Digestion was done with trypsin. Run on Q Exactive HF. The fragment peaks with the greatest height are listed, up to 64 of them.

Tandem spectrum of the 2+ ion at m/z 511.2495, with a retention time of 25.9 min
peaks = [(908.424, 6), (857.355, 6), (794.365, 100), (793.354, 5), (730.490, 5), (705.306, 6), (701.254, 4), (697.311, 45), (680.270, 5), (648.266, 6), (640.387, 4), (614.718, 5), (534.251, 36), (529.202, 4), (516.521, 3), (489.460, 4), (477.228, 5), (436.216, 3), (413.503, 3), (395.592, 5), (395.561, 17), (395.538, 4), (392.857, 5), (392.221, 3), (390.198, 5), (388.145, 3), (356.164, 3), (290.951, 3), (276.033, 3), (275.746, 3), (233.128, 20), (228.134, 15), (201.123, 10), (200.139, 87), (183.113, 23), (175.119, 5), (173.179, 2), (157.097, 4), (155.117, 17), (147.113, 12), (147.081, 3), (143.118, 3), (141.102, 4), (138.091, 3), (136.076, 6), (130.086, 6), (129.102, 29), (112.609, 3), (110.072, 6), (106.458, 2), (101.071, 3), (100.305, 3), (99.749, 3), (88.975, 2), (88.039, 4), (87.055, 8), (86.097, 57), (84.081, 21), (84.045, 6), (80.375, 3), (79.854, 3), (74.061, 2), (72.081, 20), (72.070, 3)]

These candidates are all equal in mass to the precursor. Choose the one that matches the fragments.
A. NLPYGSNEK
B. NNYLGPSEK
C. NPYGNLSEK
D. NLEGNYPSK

Option A, NLPYGSNEK. The b and y ions that match come to 7 for A, 1 for B, 1 for C and 3 for D.

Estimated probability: 99%
Interpreted peaks:
m/z 794.365: y7
m/z 200.139: a2
m/z 86.097: imm. L/I
m/z 697.311: y6
m/z 534.251: y5
m/z 129.102: y1-H2O
m/z 84.081: imm. K-NH3
m/z 228.134: b2
m/z 147.113: y1
m/z 87.055: a1
m/z 136.076: imm. Y
m/z 130.086: y1-NH3
m/z 84.045: imm. E-H2O
m/z 477.228: y4
m/z 390.198: y3
m/z 388.145: int. GSNE